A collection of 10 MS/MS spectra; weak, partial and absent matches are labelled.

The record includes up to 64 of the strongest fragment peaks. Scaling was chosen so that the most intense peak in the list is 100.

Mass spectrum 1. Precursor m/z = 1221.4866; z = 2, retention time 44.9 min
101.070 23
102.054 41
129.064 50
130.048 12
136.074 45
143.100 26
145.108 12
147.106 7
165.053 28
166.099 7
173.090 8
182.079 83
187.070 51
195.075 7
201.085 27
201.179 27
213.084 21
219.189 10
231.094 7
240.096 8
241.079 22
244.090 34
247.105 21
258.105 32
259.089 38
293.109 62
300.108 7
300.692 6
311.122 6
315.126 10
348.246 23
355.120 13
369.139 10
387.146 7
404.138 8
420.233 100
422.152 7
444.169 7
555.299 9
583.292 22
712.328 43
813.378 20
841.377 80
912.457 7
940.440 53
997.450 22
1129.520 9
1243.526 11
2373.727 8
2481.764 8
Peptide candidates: {"(+304.21)-DYEEVGMDSGDGEGEGAEEY": "90%"}
Assignments:
- 102.05: immonium E
- 136.07: immonium Y
- 182.08: y1
- 240.10: internal-EGA-H2O
- 244.09: internal-GEG
- 258.11: internal-EGA
- 293.11: y2-H2O
- 311.12: y2
- 315.13: internal-GEGA
- 387.15: internal-EGAE
- 420.23: b1
- 422.15: y3-H2O
- 555.30: a2
- 583.29: b2
- 712.33: b3
- 813.38: a4
- 841.38: b4
- 940.44: b5
- 997.45: b6
- 1243.53: b8

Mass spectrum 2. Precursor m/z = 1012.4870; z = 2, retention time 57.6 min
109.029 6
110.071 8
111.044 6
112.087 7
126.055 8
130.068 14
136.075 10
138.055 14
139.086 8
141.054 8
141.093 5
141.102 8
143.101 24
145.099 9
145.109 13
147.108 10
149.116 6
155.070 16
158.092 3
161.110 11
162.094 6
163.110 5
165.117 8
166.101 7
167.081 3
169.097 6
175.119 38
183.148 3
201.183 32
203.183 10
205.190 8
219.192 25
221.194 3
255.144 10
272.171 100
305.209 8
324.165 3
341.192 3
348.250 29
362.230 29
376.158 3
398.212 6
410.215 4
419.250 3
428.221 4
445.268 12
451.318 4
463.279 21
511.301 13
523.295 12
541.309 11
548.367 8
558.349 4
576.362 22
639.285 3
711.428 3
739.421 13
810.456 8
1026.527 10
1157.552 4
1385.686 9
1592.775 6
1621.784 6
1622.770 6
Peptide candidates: {"(+304.21)-GTLYASELMDISS(+79.97)PR": "95%"}
Assignments:
- 112.09: immonium R-NH3
- 136.08: immonium Y
- 158.09: y1-NH3
- 175.12: y1
- 255.14: y2-NH3
- 272.17: y2
- 305.21: cleaved tag
- 341.19: y3-H3PO4
- 362.23: b1
- 428.22: y4-H3PO4
- 445.27: b2-H2O
- 463.28: b2
- 541.31: y5-H3PO4
- 548.37: a3
- 558.35: b3-H2O
- 576.36: b3
- 639.29: y5
- 711.43: a4
- 739.42: b4
- 810.46: b5
- 1026.53: b7
- 1385.69: b10

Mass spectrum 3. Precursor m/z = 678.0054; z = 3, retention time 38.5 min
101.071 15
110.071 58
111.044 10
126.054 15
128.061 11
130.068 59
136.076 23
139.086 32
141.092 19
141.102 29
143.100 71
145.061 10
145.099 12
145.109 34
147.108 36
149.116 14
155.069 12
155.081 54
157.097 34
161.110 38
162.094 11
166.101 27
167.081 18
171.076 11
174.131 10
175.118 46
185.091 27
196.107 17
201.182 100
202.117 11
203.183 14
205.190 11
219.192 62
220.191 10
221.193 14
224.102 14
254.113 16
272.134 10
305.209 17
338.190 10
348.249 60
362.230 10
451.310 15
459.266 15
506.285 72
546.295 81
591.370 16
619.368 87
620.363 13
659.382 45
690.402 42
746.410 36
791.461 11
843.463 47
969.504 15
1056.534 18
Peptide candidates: {"(+304.21)-GSGLATSSGS(+79.97)PSISGLNR": "85%", "(+304.21)-GSGLATS(+79.97)SGSPSISGLNR": "5%", "(+304.21)-GSGLATSS(+79.97)GSPSISGLNR": "5%"}
These differ only in where the modification sits.
Assignments for the first candidate:
- 175.12: y1
- 272.13: y2-NH3
- 305.21: cleaved tag
- 362.23: b1
- 459.27: y4
- 506.29: b3
- 546.30: y5
- 591.37: a4
- 619.37: b4
- 659.38: y6
- 690.40: b5
- 746.41: y7
- 791.46: b6
- 843.46: y8
- 969.50: y10-H3PO4
- 1056.53: y11-H3PO4

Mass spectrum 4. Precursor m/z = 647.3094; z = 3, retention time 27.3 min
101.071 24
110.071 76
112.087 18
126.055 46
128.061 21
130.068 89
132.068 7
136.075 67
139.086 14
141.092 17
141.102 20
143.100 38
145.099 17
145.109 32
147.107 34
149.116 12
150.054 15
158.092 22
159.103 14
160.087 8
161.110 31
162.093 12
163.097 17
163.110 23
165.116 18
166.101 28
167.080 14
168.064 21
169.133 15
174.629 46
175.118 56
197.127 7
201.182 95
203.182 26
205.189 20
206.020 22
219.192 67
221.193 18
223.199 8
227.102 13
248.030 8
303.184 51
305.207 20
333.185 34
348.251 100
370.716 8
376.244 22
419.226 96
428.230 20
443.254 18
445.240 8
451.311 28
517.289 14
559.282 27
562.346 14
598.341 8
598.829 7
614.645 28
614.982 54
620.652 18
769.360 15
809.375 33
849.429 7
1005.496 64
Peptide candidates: {"(+304.21)-SGRYS(+79.97)PVYSPETGR": "98%"}
Assignments:
- 112.09: immonium R-NH3
- 136.08: immonium Y
- 158.09: y1-NH3
- 175.12: y1
- 303.18: b3^2+
- 333.19: y3
- 419.23: b5-H3PO4^2+
- 517.29: b7-H3PO4^2+
- 559.28: y5
- 614.65: precursor-H3PO4^3+
- 614.98: precursor-H3PO4^3+ 13C
- 809.38: y7
- 1005.50: y9

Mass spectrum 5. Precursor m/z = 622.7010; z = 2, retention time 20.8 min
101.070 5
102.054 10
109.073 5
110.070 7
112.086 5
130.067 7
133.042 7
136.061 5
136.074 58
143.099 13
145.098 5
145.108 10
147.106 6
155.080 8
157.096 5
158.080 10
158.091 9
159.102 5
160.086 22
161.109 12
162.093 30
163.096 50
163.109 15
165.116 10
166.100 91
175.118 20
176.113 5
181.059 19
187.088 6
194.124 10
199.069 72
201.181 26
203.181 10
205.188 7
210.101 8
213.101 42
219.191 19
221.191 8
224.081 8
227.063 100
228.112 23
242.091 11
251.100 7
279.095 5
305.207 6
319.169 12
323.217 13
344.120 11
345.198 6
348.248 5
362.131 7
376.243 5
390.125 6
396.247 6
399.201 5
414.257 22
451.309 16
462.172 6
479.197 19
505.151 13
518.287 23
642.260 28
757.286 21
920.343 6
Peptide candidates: {"(+42.01)-S(+79.97)DYDYC(+57.02)GSR": "99%"}
Assignments:
- 112.09: immonium R-NH3
- 133.04: immonium C(cam)
- 136.07: immonium Y
- 158.09: y1-NH3
- 175.12: y1
- 227.06: b2-H3PO4
- 319.17: y3
- 390.13: b3-H3PO4
- 462.17: y4-NH3
- 479.20: y4
- 505.15: b4-H3PO4
- 642.26: y5
- 757.29: y6
- 920.34: y7

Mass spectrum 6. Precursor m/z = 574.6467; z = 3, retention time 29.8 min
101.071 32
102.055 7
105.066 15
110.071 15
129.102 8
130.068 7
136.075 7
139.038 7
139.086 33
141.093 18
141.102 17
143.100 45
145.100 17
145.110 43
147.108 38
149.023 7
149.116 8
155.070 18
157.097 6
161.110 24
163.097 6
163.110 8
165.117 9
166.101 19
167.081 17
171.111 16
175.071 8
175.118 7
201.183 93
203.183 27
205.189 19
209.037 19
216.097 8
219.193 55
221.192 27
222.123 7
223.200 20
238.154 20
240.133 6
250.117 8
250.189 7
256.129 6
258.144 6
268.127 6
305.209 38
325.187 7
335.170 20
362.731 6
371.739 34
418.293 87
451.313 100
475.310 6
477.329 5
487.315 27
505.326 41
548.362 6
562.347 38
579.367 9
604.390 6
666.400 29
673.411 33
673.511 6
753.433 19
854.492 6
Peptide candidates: {"(+304.21)-LSVS(+79.97)PTSSQK(+304.21)": "98%"}
Assignments:
- 101.07: immonium Q
- 305.21: cleaved tag
- 325.19: y3-NH3^2+
- 418.29: b1
- 451.31: y1
- 477.33: a2
- 487.32: b2-H2O
- 505.33: b2
- 562.35: y2-NH3
- 579.37: y2
- 604.39: b3
- 666.40: y3
- 673.41: b4-H3PO4
- 753.43: y4
- 854.49: y5

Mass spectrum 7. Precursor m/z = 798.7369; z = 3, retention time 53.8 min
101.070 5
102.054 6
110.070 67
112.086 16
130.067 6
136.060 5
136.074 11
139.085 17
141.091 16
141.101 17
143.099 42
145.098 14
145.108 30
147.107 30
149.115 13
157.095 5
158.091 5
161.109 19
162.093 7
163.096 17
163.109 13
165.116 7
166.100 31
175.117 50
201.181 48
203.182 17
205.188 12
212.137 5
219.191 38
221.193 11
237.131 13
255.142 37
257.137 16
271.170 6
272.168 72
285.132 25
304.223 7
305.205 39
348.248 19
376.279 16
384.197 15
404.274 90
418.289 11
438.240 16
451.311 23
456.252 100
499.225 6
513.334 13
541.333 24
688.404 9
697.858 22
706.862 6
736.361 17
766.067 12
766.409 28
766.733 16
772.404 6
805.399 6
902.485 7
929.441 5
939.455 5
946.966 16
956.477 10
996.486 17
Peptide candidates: {"(+304.21)-VHFVDGANFLRPNS(+79.97)PSPR": "75%", "(+304.21)-VHFVDGANFLRPNSPS(+79.97)PR": "10%"}
These differ only in where the modification sits.
Assignments for the first candidate:
- 110.07: immonium H
- 112.09: immonium R-NH3
- 158.09: y1-NH3
- 175.12: y1
- 255.14: y2-NH3
- 257.14: internal-HF-CO
- 271.17: b2^2+
- 272.17: y2
- 285.13: internal-HF
- 376.28: a1
- 384.20: internal-HFV
- 404.27: b1
- 438.24: y4-H2O
- 456.25: y4
- 499.23: internal-HFVD
- 513.33: a2
- 541.33: b2
- 688.40: b3
- 697.86: y13-H3PO4^2+
- 736.36: y7-H3PO4
- 766.07: precursor-H3PO4^3+
- 772.40: b11-NH3^2+
- 902.49: b5
- 946.97: y17-H3PO4^2+

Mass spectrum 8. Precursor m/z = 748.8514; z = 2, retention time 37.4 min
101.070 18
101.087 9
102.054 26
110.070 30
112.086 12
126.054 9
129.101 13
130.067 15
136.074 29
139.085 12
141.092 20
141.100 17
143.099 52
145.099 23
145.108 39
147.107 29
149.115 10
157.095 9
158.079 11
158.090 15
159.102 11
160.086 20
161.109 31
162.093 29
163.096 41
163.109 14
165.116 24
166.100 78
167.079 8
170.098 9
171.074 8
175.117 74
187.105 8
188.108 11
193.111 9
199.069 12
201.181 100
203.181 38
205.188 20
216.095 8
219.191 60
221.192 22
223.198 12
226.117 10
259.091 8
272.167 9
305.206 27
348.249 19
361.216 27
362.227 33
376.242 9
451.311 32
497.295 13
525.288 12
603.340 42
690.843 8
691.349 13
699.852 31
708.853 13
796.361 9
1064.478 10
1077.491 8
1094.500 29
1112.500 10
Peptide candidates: {"(+304.21)-GYSS(+79.97)DIESVR": "50%", "(+304.21)-GYS(+79.97)SDIESVR": "40%", "(+304.21)-GY(+79.97)SSDIESVR": "5%"}
These differ only in where the modification sits.
Assignments for the first candidate:
- 102.05: immonium E
- 112.09: immonium R-NH3
- 136.07: immonium Y
- 158.09: y1-NH3
- 175.12: y1
- 361.22: y3
- 362.23: b1
- 497.30: a2
- 525.29: b2
- 603.34: y5
- 699.85: precursor-H3PO4^2+

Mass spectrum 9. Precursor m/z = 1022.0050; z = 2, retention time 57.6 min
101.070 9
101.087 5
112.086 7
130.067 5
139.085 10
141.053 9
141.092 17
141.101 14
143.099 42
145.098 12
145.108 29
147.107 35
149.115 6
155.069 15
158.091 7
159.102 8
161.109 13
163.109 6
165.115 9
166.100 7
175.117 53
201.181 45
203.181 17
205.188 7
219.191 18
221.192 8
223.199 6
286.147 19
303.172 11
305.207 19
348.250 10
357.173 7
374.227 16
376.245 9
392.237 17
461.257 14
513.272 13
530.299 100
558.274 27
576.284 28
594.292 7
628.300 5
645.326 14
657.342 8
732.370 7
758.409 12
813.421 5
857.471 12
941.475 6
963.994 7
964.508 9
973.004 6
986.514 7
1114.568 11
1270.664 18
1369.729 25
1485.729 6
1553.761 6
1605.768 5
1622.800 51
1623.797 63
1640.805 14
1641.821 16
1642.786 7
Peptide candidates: {"(+304.21)-SS(+79.97)DVGVQEVLDNIQR": "85%", "(+304.21)-S(+79.97)SDVGVQEVLDNIQR": "15%"}
These differ only in where the modification sits.
Assignments for the first candidate:
- 101.07: immonium Q
- 112.09: immonium R-NH3
- 158.09: y1-NH3
- 175.12: y1
- 286.15: y2-NH3
- 303.17: y2
- 305.21: cleaved tag
- 357.17: internal-VQE
- 392.24: b1
- 461.26: b2-H3PO4
- 513.27: y4-NH3
- 530.30: y4
- 576.28: b3-H3PO4
- 628.30: y5-NH3
- 645.33: y5
- 732.37: b5-H3PO4
- 758.41: y6
- 857.47: y7
- 973.00: precursor-H3PO4^2+
- 986.51: y8
- 1114.57: y9
- 1270.66: y11
- 1369.73: y12
- 1553.76: y14-H3PO4

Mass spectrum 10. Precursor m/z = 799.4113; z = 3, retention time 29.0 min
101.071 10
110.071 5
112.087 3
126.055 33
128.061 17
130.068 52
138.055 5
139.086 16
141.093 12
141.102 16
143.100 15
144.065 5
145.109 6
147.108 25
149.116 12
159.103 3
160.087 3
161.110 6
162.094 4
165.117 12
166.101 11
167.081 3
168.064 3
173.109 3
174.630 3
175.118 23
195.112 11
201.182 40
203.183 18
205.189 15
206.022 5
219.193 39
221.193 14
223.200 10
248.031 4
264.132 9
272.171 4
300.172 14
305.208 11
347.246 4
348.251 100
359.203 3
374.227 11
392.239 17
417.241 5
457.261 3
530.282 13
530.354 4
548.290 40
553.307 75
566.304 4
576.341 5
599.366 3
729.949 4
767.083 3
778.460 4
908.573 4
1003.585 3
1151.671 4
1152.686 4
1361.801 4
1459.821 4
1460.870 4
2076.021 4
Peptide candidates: {"(+304.21)-SSS(+79.97)PPPPLPK(+304.21)S(+79.97)PPPSR": "80%", "(+304.21)-SS(+79.97)SPPPPLPK(+304.21)S(+79.97)PPPSR": "15%"}
These differ only in where the modification sits.
Assignments for the first candidate:
- 112.09: immonium R-NH3
- 175.12: y1
- 359.20: y3
- 392.24: b1
- 548.29: b3-H3PO4
- 553.31: y5
- 576.34: y8-H3PO4^2+
- 778.46: y12-H3PO4^2+
- 1151.67: y8-H3PO4

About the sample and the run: The sample analysed here came from Drosophila melanogaster. The study asks how Wolbachia (wMel) infection changes the phosphoproteome of the male reproductive system of Drosophila melanogaster, in relation to spermatogenesis. Male reproductive systems from Wolbachia-infected flies and uninfected (Wolbachia-free) flies were compared in three biological replicates each using iTRAQ labelling and phosphopeptide enrichment. Male reproductive systems (testis, accessory gland, ejaculatory duct and bulb) dissected; proteins extracted, digested, iTRAQ-labelled, phosphopeptides enriched with TiO2; LC-MS/MS on Q Exactive HF. Conditions of this sample: material: male reproductive system (testis, accessory gland, ejaculatory duct, ejaculatory bulb); extract: TiO2 phosphopeptide enrichment; mixed conditions: Wolbachia wMel-infected and uninfected males, 3 replicates each. Proteins were proteolysed with trypsin. Peptides were fragmented with HCD and the spectra were recorded on Q Exactive HF.